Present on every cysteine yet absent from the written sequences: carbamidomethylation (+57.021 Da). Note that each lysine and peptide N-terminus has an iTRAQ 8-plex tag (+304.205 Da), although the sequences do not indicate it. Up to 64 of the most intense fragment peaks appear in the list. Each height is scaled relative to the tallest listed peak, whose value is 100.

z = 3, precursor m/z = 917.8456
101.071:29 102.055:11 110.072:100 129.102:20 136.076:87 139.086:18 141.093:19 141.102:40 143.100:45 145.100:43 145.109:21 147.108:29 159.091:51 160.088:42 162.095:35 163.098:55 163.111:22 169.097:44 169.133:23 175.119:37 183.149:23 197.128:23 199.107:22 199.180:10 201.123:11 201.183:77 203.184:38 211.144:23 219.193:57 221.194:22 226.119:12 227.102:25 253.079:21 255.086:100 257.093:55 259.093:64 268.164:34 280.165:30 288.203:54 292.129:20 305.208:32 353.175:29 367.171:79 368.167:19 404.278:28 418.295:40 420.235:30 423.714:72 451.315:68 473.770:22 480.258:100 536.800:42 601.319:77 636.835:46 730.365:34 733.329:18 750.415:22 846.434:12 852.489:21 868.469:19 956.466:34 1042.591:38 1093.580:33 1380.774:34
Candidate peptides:
#1 CMHLLLEAVPAVAPQTSILDLR - 0.90
Molecular formula: C115[13C]7H207N32[15N]O34S2; Calculated monoisotopic mass: 2750.5130 Da; Precursor mass error: +0.7 ppm; Bond coverage: 10 of 21; Neutral mass: 2750.515 Da
Fragment assignments:
- immonium Q, 101.071
- immonium E, 102.055
- immonium H, 110.072
- y1, 175.119
- AVP internal, 268.164
- y2, 288.203
- b3^2+, 367.171
- b4^2+, 423.714
- b5^2+, 480.258
- b6^2+, 536.800
- b7^2+, 601.319
- b8^2+, 636.835
- b3, 733.329
- b4, 846.434
- y9, 1042.591
- y13, 1380.774

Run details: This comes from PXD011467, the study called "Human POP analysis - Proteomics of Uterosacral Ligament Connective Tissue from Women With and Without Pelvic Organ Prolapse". Source organism: Homo sapiens. The sample: material: uterosacral ligament connective tissue. For digestion, trypsin was used. The spectra were recorded on Q Exactive.